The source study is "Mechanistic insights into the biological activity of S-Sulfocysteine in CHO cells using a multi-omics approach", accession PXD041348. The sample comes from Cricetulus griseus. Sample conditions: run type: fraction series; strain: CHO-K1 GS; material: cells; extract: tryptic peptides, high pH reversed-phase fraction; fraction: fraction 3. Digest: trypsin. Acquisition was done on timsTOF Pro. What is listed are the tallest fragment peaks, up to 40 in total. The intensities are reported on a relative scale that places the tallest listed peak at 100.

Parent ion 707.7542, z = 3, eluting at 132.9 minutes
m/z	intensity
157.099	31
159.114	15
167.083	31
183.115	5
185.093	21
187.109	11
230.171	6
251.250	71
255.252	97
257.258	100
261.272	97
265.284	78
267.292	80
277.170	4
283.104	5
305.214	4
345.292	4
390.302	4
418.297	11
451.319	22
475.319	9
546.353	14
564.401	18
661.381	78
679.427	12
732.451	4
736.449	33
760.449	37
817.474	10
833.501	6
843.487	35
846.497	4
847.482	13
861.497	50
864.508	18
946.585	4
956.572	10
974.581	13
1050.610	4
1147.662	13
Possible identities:
1. (tmtpro)-LGADVTLPSVQGDLK(tmtpro), very high
Modified residues: a TMTpro tag on the N-terminus and a TMTpro tag on K15; Precursor error: +3.3 ppm; Explained intensity: 39%; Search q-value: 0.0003; Protein: Protein AHNAK2 isoform X2 (Ahnak2, A0A9J7FZR3)
Fragment matches: 305.214 tag ion | 390.302 a1 | 418.297 b1 | 451.319 y1 | 475.319 b2 | 546.353 b3 | 564.401 y2 | 661.381 b4 | 679.427 y3 | 732.451 a5 | 736.449 y4 | 760.449 b5 | 833.501 a6 | 843.487 b6-18 | 846.497 y5-18 | 847.482 y5-17 | 861.497 b6 | 864.508 y5 | 946.585 a7 | 956.572 b7-18 | 974.581 b7 | 1050.610 y7 | 1147.662 y8